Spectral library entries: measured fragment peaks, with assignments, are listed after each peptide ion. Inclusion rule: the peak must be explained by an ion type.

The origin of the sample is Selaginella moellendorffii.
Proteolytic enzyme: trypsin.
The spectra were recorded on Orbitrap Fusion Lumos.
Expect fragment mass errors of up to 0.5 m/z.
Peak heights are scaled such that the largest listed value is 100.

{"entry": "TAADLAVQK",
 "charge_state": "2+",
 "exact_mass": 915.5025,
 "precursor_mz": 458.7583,
 "moz": [145.24, 173.20, 356.35, 359.27, 445.49, 450.12, 472.32, 525.42, 543.46, 558.55, 559.57, 642.50, 656.49, 673.57, 744.60, 745.55, 770.57, 771.56, 815.68],
 "h": [4, 12, 3, 7, 16, 67, 7, 2, 5, 12, 4, 4, 3, 22, 100, 39, 6, 3, 2],
 "ann": ["a2", "b2", "y3-H2O", "b4", "y4", "prec-H2O²⁺", "b5", "b6-H2O", "b6", "y5", "y5 isotope", "b7", "y6-NH3", "y6", "y7", "y7 isotope", "b8", "b8 isotope", "y8"]}
Confidence: very strong

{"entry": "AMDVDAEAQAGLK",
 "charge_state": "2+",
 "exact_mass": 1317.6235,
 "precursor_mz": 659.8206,
 "moz": [389.27, 417.26, 516.47, 587.43, 650.79, 716.63, 787.70, 788.61, 803.40, 902.67, 903.66, 1116.81, 1172.85, 1173.81],
 "h": [9, 11, 11, 10, 100, 23, 20, 9, 16, 39, 27, 18, 12, 11],
 "ann": ["a4", "b4", "y5", "y6", "prec-H2O²⁺", "y7", "y8", "y8 isotope", "b8", "y9", "y9 isotope", "y11", "b12", "b12 isotope"]}
Confidence: very strong